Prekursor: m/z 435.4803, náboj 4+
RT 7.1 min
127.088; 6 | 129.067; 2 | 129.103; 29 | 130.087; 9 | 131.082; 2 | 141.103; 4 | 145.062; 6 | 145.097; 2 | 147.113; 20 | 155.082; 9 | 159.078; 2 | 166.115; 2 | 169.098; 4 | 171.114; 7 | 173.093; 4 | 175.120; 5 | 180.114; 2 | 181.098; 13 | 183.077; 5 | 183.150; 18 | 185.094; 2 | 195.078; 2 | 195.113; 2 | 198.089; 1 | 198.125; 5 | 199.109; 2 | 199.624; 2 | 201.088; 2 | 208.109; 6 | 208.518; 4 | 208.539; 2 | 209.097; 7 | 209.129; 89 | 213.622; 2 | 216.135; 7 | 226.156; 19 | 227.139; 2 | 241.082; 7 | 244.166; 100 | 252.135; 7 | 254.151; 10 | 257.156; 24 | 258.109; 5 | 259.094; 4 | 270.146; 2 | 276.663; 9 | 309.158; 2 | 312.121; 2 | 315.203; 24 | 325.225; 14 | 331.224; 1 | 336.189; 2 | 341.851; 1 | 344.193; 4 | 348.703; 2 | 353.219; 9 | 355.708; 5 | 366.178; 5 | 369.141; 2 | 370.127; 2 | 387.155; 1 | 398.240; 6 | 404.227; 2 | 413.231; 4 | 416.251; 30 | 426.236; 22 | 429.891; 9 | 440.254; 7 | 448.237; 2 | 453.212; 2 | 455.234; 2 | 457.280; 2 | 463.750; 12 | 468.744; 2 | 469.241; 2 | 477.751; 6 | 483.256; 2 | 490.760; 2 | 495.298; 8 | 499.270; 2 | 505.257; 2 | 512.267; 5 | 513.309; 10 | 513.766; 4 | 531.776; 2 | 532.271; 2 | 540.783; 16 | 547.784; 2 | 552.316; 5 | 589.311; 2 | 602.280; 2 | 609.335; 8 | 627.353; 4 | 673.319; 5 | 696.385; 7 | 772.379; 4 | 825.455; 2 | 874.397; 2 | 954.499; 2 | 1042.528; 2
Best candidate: KSVTPKNSYATTAENK
Confidence: 0.90
Modifications: none
Formula: C74H123N21O27
Calculated monoisotopic mass: 1737.8897 Da
Cleavages seen: 7 of 15
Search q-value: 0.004
Order not fixed by the main ion series: K1-S2, K6-T11, T12-E14
Annotation: y1 (147.113); y2 2+ (131.082); b2 (216.135); b3 (315.203); b4 (416.251); b5 (513.309); b5 2+ (257.156); b11 2+ (589.311); y1-H2O (129.103); y1-NH3 (130.087); b2-H2O (198.125); b2-NH3 (199.109); b4-H2O (398.240); b4-H2O 2+ (199.624); b5-H2O (495.298); b8-NH3 (825.455); b8-NH3 2+ (413.231)

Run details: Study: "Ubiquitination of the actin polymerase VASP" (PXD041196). The biological source of the sample is Homo sapiens. Recorded for this sample: strain: HEK293; material: immunoprecipitated Myc-VASP gel band; genotype: overexpression of Myc-tagged human VASP; treatment: MG-132; dose: 10 µM; time: 1 h; extract: Myc immunoprecipitation. Proteins were subjected to digestion with trypsin. The peptide ions were fragmented by HCD; the mass spectrometer was Q Exactive HF.